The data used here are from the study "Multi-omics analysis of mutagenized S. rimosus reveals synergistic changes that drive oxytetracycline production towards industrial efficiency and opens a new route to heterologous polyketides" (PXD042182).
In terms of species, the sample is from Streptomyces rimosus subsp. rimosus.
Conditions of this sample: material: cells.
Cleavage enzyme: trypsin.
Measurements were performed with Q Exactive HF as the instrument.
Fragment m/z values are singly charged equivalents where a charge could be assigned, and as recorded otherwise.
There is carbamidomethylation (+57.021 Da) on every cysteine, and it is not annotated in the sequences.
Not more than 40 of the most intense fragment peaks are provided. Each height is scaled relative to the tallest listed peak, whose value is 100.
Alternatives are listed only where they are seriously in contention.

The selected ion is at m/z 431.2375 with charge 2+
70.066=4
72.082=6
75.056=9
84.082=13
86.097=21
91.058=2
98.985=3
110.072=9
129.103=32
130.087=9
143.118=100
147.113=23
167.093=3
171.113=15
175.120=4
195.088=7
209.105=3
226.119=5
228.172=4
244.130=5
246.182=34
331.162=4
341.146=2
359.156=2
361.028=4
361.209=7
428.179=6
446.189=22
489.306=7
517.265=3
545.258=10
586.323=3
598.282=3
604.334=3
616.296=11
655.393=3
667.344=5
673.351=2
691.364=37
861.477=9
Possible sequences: {"GISDKDVK": 0.99}
Modified residues: none | Formula: C36H64N10O14 | Error: +0.1 ppm | Backbone bonds with an ion: 6 of 7 | Measured neutral mass: 860.460 Da
Fragment ions: {"immonium V": 72.082, "immonium K-NH3": 84.082, "immonium L/I": 86.097, "y1-H2O+": 129.103, "y1-NH3+": 130.087, "a2+": 143.118, "y1+": 147.113, "b2+": 171.113, "y2-H2O+": 228.172, "internal-DK": 244.130, "y2+": 246.182, "internal-SDK": 331.162, "internal-DKD": 359.156, "y3+": 361.209, "internal-SDKD": 446.189, "y4+": 489.306, "y5-H2O+": 586.323, "b6-H2O+": 598.282, "y5+": 604.334, "b6+": 616.296, "y6-H2O+": 673.351, "y6+": 691.364}